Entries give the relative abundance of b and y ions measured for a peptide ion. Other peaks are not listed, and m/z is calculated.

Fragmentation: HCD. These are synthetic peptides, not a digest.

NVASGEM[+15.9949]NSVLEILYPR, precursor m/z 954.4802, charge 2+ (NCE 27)
1694.842; 15 "y15"
1636.789; 4 "b15"
1623.805; 31 "y14"
1536.773; 24 "y13"
1479.751; 7 "y12"
1473.725; 8 "b14"
1360.641; 7 "b13"
1350.709; 19 "y11"
1247.557; 8 "b12"
1203.673; 21 "y10"
1118.515; 5 "b11"
1089.630; 20 "y9"
1005.431; 5 "b10"
1002.598; 21 "y8"
906.362; 5 "b9"
903.530; 50 "y7"
847.925; 22 "y15(2+)"
819.330; 4 "b8"
812.406; 7 "y14(2+)"
790.446; 33 "y6"
705.287; 5 "b7"
675.858; 2 "y11(2+)"
661.403; 35 "y5"
558.252; 7 "b6"
548.319; 46 "y4"
435.235; 79 "y3"
429.209; 2 "b5"
372.188; 11 "b4"
285.156; 29 "b3"
272.172; 100 "y2"
214.119; 53 "b2"
175.119; 5 "y1"

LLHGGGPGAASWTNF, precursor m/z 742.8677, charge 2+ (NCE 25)
1319.649; 6 "b14"
1205.606; 58 "b13"
1121.501; 5 "y12"
1104.558; 74 "b12"
950.437; 14 "y9"
918.479; 75 "b11"
831.447; 91 "b10"
760.410; 50 "b9"
689.373; 10 "b8"
686.326; 5 "y14(2+)"
660.328; 58 "b14(2+)"
654.288; 15 "y5"
603.307; 42 "b13(2+)"
567.256; 23 "y4"
552.783; 23 "b12(2+)"
535.299; 19 "b6"
478.277; 8 "b5"
459.743; 20 "b11(2+)"
421.256; 4 "b4"
416.227; 9 "b10(2+)"
381.177; 65 "y3"
380.709; 7 "b9(2+)"
364.234; 20 "b3"
280.129; 100 "y2"
166.086; 34 "y1"

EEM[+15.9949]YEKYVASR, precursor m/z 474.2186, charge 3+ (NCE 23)
989.392; 2 "b7"
826.329; 1 "b6"
723.415; 2 "y6"
698.234; 1 "b5"
646.303; 5 "y10(2+)"
595.320; 16 "y5"
581.782; 27 "y9(2+)"
544.734; 1 "b8(2+)"
508.264; 42 "y8(2+)"
495.200; 1 "b7(2+)"
432.257; 40 "y4"
426.732; 15 "y7(2+)"
406.128; 1 "b3"
362.211; 18 "y6(2+)"
333.188; 100 "y3"
298.164; 5 "y5(2+)"
262.151; 11 "y2"
259.092; 2 "b2"
216.632; 8 "y4(2+)"
175.119; 3 "y1"
167.098; 2 "y3(2+)"